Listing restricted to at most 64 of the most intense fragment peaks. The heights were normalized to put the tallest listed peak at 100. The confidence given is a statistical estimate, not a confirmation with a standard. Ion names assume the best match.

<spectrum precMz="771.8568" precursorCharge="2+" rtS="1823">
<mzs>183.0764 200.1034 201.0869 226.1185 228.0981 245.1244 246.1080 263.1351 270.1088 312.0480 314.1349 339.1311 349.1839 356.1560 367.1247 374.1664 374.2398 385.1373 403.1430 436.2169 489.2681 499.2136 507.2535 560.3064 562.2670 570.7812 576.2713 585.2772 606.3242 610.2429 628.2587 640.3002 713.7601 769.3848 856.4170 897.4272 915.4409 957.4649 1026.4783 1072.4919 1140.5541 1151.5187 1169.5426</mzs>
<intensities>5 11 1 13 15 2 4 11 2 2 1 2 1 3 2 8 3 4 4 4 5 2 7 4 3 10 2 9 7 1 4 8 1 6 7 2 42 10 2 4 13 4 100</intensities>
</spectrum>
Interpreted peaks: [(349.1839, "y3"), (436.2169, "y4"), (507.2535, "y5"), (606.3242, "y6"), (769.3848, "y7"), (856.4170, "y8"), (957.4649, "y9"), (1072.4919, "y10"), (1169.5426, "y11"), (585.2772, "y11^2+"), (246.1080, "b3"), (374.1664, "b4"), (245.1244, "y2-NH3"), (576.2713, "y11-H2O^2+"), (640.3002, "y12-H2O^2+"), (228.0981, "b3-H2O"), (356.1560, "b4-H2O"), (200.1034, "int AQ"), (226.1185, "int QP"), (314.1349, "int PDT")]
Hits:
- SSAQPDTSYVASSSR	99%
PTMs: none | Molecular formula: C62H99N19O27 | Precursor mass error: +2.1 ppm | Intensity explained: 63% | Source protein: Telomerase Cajal body protein 1 (WRAP53, Q9BUR4) | Protein positions: 236-250 | Measured neutral mass: 1541.699 Da | Residues the ladder does not order: S1-A3, S13-R15

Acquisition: The specimen is from Homo sapiens. Sample details: run type: fraction series; material: cell lysate tryptic digest; method: 2D SCX-RP UHPLC-MS/MS, short gradients; fraction: SCX 5 mM salt step. Precursor fragmentation: HCD.